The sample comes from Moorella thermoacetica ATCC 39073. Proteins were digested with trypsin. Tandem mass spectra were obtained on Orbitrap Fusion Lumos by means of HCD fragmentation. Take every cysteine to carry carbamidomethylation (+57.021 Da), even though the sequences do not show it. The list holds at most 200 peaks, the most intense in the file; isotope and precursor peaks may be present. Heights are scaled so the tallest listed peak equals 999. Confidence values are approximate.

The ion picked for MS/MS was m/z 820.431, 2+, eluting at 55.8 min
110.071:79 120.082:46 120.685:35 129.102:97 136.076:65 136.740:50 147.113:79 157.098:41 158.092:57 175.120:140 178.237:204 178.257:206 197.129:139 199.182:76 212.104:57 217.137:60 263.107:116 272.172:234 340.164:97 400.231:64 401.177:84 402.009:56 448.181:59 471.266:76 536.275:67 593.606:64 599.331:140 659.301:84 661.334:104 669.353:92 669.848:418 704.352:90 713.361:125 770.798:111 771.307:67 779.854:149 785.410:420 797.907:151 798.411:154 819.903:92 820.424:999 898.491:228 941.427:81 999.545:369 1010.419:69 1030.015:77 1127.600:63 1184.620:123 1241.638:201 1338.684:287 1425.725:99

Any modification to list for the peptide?
Modifications to report: none.

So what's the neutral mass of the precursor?
First m/z − 1.00728, then × 2: 1638.847 Da.

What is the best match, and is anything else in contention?
#1 ITSPGGQTLWQAQPR | confident

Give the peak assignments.
  158.092 y1-NH3+
  175.120 y1+
  197.129 b2-H2O+
  212.104 PGG internal
  272.172 y2+
  340.164 PGGQ internal
  400.231 y3+
  471.266 y4+
  599.331 y5+
  661.334 y12-NH3++
  669.848 y12++
  704.352 y13-H2O++
  713.361 y13++
  785.410 y6+
  898.491 y7+
  999.545 y8+
  1127.600 y9+
  1184.620 y10+
  1241.638 y11+
  1338.684 y12+
  1425.725 y13+

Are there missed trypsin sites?
The peptide contains none.

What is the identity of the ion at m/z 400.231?
At m/z 400.231 the ion is y3+, which denotes the last 3 residues (QPR), charge 1+.

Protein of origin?
Cell elongation-specific peptidoglycan D,D-transpeptidase (Moth_0911, Q2RK11), residues 351 to 365.

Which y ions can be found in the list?
y1, y2, y3, y4, y5, y6, y7, y8, y9, y10, y11, y12 and y13.